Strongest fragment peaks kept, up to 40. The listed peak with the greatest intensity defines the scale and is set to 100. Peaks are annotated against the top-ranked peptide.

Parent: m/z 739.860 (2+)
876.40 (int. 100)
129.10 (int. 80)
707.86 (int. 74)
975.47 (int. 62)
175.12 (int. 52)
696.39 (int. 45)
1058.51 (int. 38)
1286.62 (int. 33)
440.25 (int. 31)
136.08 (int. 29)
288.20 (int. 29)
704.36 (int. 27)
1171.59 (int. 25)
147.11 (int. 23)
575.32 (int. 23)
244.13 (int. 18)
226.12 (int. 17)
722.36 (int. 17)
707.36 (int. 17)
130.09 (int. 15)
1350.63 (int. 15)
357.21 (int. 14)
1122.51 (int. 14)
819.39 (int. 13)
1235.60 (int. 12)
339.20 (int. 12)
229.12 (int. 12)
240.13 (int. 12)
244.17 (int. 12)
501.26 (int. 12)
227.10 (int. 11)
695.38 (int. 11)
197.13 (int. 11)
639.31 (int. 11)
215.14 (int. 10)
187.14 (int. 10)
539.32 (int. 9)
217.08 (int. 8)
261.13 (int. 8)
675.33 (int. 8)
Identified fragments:
mz,ion
175.12,y1
217.08,internal SE
226.12,b2-H2O
227.10,b2-NH3
229.12,internal DL
244.13,b2
261.13,internal LM(ox)
288.20,y2
339.20,b3-H2O
357.21,b3
440.25,b4-CH4SO
539.32,b5-CH4SO
575.32,y5
704.36,y6
707.86,p-CH4SO++
819.39,y7
876.40,y8
975.47,y9
1058.51,y10-CH4SO
1122.51,y10
1171.59,y11-CH4SO
1235.60,y11
1286.62,y12-CH4SO
1350.63,y12
Best hit: KDLM(ox)VGDEASELR
Confidence in the match: confident
PTMs: oxidation on M4; Theoretical neutral mass: 1477.7083 Da; Matched intensity: 67%; Cleavages seen: 10 of 12; Source protein: Actin-related protein 2 (ACTR2, P61160); Measured neutral mass: 1477.705 Da

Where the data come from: The analysed material came from Homo sapiens. The sample: clinical group: histologically normal; time: adult; material: natural killer cells; extract: basic reversed-phase peptide fractionation; method: basic reversed-phase fractionation, LTQ Orbitrap Elite; fraction: 15. Spectra were acquired by HCD fragmentation.